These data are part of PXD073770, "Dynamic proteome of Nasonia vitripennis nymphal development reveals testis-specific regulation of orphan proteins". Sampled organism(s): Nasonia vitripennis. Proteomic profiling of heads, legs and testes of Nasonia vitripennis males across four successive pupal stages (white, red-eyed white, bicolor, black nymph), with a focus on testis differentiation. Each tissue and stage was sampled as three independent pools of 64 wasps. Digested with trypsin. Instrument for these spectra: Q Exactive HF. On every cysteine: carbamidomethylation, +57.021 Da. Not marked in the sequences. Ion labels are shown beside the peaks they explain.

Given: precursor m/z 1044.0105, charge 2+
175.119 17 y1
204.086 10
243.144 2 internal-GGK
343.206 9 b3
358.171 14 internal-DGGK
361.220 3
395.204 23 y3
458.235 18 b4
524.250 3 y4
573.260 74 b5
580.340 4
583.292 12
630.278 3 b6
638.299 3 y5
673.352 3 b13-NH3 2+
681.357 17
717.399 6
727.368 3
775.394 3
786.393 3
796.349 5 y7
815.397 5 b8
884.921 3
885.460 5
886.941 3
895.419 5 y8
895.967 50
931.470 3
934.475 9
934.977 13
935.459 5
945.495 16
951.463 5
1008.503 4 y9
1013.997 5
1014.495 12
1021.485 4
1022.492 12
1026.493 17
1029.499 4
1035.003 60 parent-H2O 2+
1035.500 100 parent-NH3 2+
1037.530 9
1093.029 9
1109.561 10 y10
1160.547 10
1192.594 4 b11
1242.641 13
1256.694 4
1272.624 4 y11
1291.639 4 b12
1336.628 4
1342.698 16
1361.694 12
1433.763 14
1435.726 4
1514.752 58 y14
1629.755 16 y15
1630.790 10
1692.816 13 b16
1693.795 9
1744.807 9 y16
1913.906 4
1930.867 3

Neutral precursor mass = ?
2086.006 Da [(m/z − 1.00728) × 2].

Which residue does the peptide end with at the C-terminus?
Arginine (R).

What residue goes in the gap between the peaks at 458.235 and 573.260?
They sit 115.025 apart, and that matches aspartate (D) (residue mass 115.027).

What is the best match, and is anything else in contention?
SVRDDGGKYTIVASNEYGR (prob. 99%)